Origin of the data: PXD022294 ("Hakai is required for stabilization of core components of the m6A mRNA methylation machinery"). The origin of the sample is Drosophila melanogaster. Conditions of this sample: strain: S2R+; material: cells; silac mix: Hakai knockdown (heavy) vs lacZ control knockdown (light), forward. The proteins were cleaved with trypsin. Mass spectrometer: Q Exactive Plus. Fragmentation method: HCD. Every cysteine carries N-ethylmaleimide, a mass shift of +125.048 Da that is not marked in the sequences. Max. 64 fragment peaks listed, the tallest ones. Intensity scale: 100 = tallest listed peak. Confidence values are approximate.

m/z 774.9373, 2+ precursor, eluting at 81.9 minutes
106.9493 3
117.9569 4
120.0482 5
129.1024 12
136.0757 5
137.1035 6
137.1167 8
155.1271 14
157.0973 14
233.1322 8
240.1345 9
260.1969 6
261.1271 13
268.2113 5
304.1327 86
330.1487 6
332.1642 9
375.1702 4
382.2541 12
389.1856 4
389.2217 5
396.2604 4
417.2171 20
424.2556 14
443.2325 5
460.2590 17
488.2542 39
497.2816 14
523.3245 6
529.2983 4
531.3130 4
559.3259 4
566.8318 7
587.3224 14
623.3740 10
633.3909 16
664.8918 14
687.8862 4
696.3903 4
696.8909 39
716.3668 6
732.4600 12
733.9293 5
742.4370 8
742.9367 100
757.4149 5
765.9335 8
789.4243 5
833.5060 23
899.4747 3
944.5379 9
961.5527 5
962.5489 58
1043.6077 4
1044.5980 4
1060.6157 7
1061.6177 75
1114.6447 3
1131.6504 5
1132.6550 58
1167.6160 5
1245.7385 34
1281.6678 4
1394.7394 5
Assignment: GVM(ox)LAVETVK(+8)DNLK(+8)
Estimated probability: 99%
Modified residues: oxidation on M3, a heavy SILAC label on K10 and a heavy SILAC label on K14; Calculated monoisotopic mass: 1547.8564 Da; Precursor mass error: +2.4 ppm; Share of listed intensity explained: 89%; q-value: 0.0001; Source protein: Heat shock protein 60A (Hsp60A, O02649); Position in protein: 139-152; Taxon: Drosophila melanogaster; Observed mass: 1547.860 Da
Peak labels:
742.9367  prec-CH4SO²⁺
304.1327  b3
1061.6177  y9
962.5489  y8
1132.6550  y10
488.2542  b5
696.8909  y12²⁺
1245.7385  y11
833.5060  y7
417.2171  b4
460.2590  a5
633.3909  y5
155.1271  y1
157.0973  b2
664.8918  y12-CH4SO²⁺
424.2556  b5-CH4SO
497.2816  y4
587.3224  b6
261.1271  internal-M(ox)L
382.2541  y3
732.4600  y6
129.1024  a2
623.3740  y11²⁺
240.1345  b3-CH4SO
332.1642  internal-M(ox)LA
944.5379  y8-H2O
765.9335  prec-H2O²⁺
233.1322  internal-M(ox)L-CO
137.1167  y1-H2O
566.8318  y10²⁺
523.3245  b6-CH4SO
716.3668  b7
389.2217  a4
1167.6160  b11
268.2113  y2
1394.7394  b13
559.3259  a6
1044.5980  y9-NH3
687.8862  y12-H2O²⁺
531.3130  y9²⁺
1043.6077  y9-H2O
1281.6678  b12
1114.6447  y10-H2O